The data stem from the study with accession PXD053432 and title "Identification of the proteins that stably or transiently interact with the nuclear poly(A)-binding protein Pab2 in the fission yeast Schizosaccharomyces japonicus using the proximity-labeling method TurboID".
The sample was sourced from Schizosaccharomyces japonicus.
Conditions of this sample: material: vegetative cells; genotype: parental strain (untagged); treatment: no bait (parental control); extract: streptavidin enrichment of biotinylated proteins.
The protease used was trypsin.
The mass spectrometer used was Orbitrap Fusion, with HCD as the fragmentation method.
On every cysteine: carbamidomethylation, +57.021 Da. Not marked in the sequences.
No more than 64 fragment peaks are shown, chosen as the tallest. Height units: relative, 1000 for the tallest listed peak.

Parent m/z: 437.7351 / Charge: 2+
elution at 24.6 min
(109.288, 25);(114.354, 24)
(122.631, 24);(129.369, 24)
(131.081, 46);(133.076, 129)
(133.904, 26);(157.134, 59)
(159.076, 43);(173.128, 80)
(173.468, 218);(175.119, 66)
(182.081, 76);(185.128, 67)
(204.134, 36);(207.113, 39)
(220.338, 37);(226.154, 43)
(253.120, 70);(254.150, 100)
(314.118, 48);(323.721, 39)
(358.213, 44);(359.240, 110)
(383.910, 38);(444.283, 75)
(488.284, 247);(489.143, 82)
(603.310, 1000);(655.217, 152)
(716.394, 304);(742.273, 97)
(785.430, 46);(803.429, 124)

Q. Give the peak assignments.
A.
| m/z | ion |
|---|---|
| 175.12 | y1 |
| 359.24 | y3 |
| 488.28 | y4 |
| 603.31 | y5 |
| 716.39 | y6 |
| 803.43 | y7 |
| 159.08 | b2 |
| 254.15 | b3-H2O |
| 131.08 | a2 |
| 157.13 | internal IA-CO |
| 185.13 | internal IA |

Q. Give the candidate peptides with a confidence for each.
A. ASIDEIAR
Confidence in the match: 99%
Not ruled out: none in contention

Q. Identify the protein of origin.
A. uracil phosphoribosyltransferase (urg2, B6K7J5), residues 33 to 40.

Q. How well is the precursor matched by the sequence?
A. Compared with the calculated m/z (437.7351), the error amounts to +0.1 ppm.

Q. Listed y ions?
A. y1, y3, y4, y5, y6 and y7.

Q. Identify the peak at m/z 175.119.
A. The ion observed at m/z 175.119 is y1. It represents the last residue (R), charge 1+.